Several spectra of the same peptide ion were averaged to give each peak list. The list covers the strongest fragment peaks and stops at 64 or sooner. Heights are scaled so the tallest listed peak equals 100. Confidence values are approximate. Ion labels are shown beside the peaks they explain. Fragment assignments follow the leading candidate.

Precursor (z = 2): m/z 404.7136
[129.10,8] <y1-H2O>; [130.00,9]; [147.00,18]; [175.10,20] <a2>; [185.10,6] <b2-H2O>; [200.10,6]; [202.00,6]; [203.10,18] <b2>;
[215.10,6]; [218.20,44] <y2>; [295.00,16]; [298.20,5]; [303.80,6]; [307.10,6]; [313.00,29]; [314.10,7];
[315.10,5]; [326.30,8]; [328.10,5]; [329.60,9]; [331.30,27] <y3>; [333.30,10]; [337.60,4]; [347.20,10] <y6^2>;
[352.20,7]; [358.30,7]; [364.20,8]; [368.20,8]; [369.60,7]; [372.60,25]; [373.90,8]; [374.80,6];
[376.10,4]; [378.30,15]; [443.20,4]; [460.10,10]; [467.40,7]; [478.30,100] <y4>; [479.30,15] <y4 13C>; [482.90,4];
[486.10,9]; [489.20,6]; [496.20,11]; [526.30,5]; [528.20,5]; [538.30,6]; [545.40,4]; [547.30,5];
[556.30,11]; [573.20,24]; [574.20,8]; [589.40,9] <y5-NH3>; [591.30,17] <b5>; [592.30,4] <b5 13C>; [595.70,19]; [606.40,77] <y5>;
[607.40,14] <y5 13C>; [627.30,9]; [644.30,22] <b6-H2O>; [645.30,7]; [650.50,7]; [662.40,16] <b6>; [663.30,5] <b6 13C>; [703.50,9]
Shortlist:
1. DSQFLAK (confidence 99%)
Modifications: none; Calculated monoisotopic mass: 807.4127 Da; Share of listed intensity explained: 50%

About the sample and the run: In terms of species, the sample is from Schizosaccharomyces pombe. Fragmentation technique: CID. The fragment scans are low resolution (about ±0.5 m/z).